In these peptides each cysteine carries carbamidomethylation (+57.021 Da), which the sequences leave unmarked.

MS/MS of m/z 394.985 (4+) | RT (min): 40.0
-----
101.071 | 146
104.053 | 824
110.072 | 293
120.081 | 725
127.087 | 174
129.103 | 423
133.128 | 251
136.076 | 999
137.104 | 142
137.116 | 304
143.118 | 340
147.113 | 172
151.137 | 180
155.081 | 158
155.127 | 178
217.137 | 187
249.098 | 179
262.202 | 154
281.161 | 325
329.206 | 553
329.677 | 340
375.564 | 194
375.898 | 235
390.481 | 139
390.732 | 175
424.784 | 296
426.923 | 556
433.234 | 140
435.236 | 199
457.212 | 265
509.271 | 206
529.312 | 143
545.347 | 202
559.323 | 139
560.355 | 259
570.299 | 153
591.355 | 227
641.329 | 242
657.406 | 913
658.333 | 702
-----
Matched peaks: 147.113: y_1; 560.355: y_5; 657.406: y_6; 329.206: y_6++; 375.564: y_10+++; 591.355: y_11++; 426.923: y_12+++; 129.103: y_1-H2O; 281.161: b_3-H2O; 435.236: b_5-H2O; 101.071: a_1; 390.481: precursor-H2O++++; 390.732: precursor-NH3++++; 509.271: internal PGPEK; 375.898: y_10+++ 13C
Likeliest peptide: QGLPGPEKLPGSLRK
Chance of being right: 90%
Explained intensity: 38%; Protein match: SH3 and multiple ankyrin repeat domains protein 3 (SHANK3, Q9BYB0); Protein positions: 836-850; Protein's organism: Homo sapiens; Observed mass: 1575.911 Da; Order not fixed by the main ion series: Q1-L3, P6-L9, G11-R14

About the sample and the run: Taxonomy: Homo sapiens. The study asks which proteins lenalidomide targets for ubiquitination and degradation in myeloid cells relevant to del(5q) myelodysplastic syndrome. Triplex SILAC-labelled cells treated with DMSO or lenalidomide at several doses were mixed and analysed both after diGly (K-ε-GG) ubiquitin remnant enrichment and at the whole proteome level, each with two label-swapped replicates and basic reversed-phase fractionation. Conditions of this sample: extract: whole proteome; method: triplex SILAC (light/medium/heavy), basic reversed-phase fractionation, Q Exactive; silac mix: light DMSO, medium lenalidomide 1 uM, heavy lenalidomide 10 uM; fraction: 07. The sample was digested using trypsin. Fragmentation was done with HCD.